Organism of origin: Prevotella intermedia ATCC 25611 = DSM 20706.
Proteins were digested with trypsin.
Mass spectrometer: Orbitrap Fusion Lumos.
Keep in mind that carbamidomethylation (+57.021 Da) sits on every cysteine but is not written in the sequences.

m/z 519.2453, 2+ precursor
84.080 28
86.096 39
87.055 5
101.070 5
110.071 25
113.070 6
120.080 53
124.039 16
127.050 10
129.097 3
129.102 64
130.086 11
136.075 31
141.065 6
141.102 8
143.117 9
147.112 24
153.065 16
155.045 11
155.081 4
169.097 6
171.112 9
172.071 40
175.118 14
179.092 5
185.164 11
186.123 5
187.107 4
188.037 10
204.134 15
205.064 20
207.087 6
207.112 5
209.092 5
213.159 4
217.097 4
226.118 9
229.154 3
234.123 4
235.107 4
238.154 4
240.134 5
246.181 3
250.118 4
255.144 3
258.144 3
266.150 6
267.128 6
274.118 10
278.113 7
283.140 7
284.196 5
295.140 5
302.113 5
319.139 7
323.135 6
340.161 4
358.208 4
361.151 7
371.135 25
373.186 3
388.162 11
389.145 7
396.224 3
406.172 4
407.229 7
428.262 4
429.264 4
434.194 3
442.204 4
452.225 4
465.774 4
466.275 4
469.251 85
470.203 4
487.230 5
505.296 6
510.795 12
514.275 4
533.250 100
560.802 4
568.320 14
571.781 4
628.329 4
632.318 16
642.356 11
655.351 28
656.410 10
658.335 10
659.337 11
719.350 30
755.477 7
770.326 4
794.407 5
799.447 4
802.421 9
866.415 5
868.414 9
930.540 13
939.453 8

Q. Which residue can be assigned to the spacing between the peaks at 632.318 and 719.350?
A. That is a gap of 87.032, so it matches serine (S) (residue mass 87.032).

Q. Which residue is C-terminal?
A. Arginine, written R.

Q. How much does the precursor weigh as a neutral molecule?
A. 1036.476 Da, from (m/z − 1.00728) × 2.

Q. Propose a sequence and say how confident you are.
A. {"GNFSVPNM[Oxidation]R": "99%"}

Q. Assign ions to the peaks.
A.
ion	m/z
y4	533.250
y4-64	469.251
Imm-F	120.080
b2	172.071
y6	719.350
y6-64	655.351
y5	632.318
y1	175.118
y5-64	568.320
b4-18	388.162
b2-17	155.045
y7-64	802.421
b4-17	389.145
b3	319.139
y4(2+)	267.128
b5-18	487.230
y7	866.415
b3-17	302.113
Imm-N	87.055
b4	406.172

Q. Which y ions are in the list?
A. y1, y4, y5, y6 and y7.

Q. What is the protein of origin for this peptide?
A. GLPGLI family protein (CUC04_09965, A0A2G9ID29), residues 92 to 100; it is shared, with other genes numbering 9.

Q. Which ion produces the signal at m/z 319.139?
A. m/z 319.139 is assigned as b3, that is, the first 3 residues (GNF), charge 1+.

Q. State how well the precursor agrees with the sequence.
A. The m/z should be 519.2453 in theory, so the error is 0.0 ppm.